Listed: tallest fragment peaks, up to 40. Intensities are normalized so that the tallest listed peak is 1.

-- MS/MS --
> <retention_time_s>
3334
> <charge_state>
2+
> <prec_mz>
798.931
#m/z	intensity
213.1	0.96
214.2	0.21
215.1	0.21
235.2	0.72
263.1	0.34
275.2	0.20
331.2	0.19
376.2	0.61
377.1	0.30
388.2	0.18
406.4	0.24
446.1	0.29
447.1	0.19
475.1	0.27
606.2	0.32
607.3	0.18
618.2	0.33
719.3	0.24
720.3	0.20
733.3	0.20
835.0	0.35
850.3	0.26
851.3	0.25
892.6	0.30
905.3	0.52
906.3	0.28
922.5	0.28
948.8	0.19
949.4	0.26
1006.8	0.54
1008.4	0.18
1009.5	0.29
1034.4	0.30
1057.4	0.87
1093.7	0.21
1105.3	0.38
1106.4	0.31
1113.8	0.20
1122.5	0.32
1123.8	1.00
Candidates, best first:
* IVYVNSAMLSMLGAK (very strong, 99%)
Modifications: none; Bond coverage: 9 of 14; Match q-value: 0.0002; Source protein: Sporulation kinase A (kinA, P16497); Residues: 164-178; Organism: Bacillus subtilis; Residues whose order the peaks leave open: I1-V2, S6-A7, S10-M11, G13-K15
Peak annotations:
275.2 → y3 +GAK
388.2 → y4 +L
606.2 → y6 +SM
719.3 → y7 +L
850.3 → y8 +M
1008.4 → y10 +SA
1122.5 → y11 +N
213.1 → b2 +IV
376.2 → b3 +Y
475.1 → b4 +V

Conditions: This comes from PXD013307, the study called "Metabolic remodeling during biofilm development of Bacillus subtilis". Derived from Bacillus subtilis subsp. subtilis NCIB 3610 = ATCC 6051 = DSM 10. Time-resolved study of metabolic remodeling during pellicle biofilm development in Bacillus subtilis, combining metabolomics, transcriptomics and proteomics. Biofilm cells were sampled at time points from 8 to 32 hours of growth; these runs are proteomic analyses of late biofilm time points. Recorded for this sample: strain: NCIB 3610; material: pellicle biofilm cells; time: 32 h. The protein sample was treated with trypsin for digestion. Fragmentation type: HCD. Fragments were measured at unit resolution, so match them within 0.5 m/z.